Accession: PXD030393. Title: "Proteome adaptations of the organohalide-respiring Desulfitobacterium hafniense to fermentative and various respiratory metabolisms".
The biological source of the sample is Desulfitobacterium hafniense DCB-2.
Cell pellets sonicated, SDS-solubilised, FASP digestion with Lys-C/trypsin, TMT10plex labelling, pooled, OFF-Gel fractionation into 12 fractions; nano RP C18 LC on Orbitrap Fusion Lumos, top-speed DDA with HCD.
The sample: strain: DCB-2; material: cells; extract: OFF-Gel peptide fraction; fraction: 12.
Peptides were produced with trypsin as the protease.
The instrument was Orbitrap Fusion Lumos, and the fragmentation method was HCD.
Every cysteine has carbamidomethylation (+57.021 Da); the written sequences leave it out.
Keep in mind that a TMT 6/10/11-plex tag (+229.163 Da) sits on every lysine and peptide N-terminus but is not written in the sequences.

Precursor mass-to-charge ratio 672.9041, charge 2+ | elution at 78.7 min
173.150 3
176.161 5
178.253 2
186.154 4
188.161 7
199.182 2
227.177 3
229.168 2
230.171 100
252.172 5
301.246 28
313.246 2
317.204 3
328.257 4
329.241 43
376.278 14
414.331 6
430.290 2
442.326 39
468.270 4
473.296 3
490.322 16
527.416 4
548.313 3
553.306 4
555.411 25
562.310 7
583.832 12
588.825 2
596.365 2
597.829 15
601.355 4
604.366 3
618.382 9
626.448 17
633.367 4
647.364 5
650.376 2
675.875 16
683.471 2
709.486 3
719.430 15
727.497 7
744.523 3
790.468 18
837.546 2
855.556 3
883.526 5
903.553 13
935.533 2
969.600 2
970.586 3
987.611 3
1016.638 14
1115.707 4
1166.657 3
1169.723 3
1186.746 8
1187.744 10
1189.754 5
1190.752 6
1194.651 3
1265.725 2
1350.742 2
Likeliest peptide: SIYGVGYK
Estimated confidence: fairly confident, 90%
Modified residues: only the fixed ones
Elemental formula: C58[13C]8H103N11[15N]2O16
Theoretical neutral mass: 1343.7855 Da
Precursor mass error: +6.1 ppm
Explained intensity: 22%
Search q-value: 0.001
Protein's organism: Desulfitobacterium hafniense
Measured neutral mass: 1343.794 Da
Order not fixed by the main ion series: Y3-G4, G6-Y7
Interpreted peaks: 376.278 y1; 596.365 y3; 317.204 b1; 430.290 b2; 650.376 b4; 230.171 cleaved tag
Apparently also in the isolation window: VLLATQNK/2 at m/z 672.94, with 442.326 b2; 490.322 y2; 555.411 b3; 618.382 y3; 626.448 b4; 719.430 y4; 727.497 b5; 790.468 y5; 855.556 b6; 903.553 y6; 969.600 b7; 1016.638 y7